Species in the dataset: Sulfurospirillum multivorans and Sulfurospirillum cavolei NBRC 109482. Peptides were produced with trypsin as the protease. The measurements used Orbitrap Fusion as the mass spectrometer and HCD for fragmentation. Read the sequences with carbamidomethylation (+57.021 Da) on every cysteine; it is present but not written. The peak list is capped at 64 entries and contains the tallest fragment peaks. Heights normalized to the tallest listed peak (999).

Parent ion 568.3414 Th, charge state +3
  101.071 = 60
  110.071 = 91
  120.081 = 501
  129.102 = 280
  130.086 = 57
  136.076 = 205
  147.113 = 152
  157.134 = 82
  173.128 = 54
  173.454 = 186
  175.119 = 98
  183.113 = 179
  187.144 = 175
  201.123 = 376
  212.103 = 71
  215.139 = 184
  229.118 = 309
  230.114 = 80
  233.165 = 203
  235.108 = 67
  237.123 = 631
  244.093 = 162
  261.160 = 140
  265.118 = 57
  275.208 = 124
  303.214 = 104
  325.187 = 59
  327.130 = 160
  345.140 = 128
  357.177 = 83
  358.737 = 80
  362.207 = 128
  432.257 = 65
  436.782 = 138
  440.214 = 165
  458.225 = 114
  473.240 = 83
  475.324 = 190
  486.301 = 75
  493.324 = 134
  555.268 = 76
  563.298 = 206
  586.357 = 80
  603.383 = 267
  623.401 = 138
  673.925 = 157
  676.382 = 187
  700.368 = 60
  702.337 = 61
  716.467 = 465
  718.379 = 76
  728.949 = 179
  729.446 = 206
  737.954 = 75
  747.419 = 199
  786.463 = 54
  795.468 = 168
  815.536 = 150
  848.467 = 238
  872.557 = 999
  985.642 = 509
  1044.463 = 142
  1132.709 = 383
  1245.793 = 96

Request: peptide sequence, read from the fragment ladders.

Since the precursor at m/z 568.3414 has charge 3+, its neutral mass is 1702.002 Da.

Series: y; read from: C-terminus; start: water plus a proton (19.018):
y1 147.113: +128.095 = K
y2 275.208: +128.095 = K
y4 475.324: +200.116 = a gap that fits L/I + S, or T + V (order open)
y5 603.383: +128.059 = Q
y6 716.467: +113.084 = L/I
y7 815.536: +99.069 = V
y8 872.557: +57.021 = G
y9 985.642: +113.085 = L/I
y10 1132.709: +147.067 = F
y11 1245.793: +113.084 = L/I
Gap from the last y ion to MH+: 457.22 = an open gap

Stepping through the b ions from the N-terminus, beginning from a proton (1.007):
b2 229.118: +228.111 = a gap that fits D + L/I, or E + V, or M + P (order open)
b3 357.177: +128.059 = Q
b4 458.225: +101.048 = T
b6 718.379: +260.154 = a gap that fits F + L/I (order open)

Partial sequence: {228.111}QTLFLGVLQ{200.116}KK. L stands for leucine or isoleucine, which have the same mass.

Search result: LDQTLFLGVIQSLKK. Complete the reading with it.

LD accounts for the 228.111 gap (calc. 228.111).
SL accounts for the 200.116 gap (calc. 200.116).
Peptide mass: 1702.003 Da (calculated).

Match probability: 99%
Matched peaks: {"872.557": "y(8)", "985.642": "y(9)", "120.081": "immonium F", "716.467": "y(6)", "1132.709": "y(10)", "201.123": "a(2)", "229.118": "b(2)", "129.102": "y(1)-18", "603.383": "y(5)", "729.446": "y(13)-17^2+", "233.165": "LF-28 internal", "475.324": "y(4)", "215.139": "TL internal", "728.949": "y(13)-18^2+", "187.144": "TL-28 internal", "795.468": "y(14)^2+", "440.214": "b(4)-18", "244.093": "DQ internal", "327.130": "DQT-18 internal", "673.925": "y(12)^2+", "147.113": "y(1)", "815.536": "y(7)", "261.160": "LF internal", "436.782": "y(8)^2+", "623.401": "y(11)^2+", "493.324": "y(9)^2+", "362.207": "TLF internal", "345.140": "DQT internal", "275.208": "y(2)", "458.225": "b(4)", "1245.793": "y(11)", "357.177": "b(3)", "358.737": "y(6)^2+", "586.357": "y(5)-17", "230.114": "QT internal", "718.379": "b(6)", "737.954": "y(13)^2+", "212.103": "QT-18 internal", "700.368": "b(6)-18", "101.071": "immonium Q", "130.086": "y(1)-17", "786.463": "y(14)-18^2+"}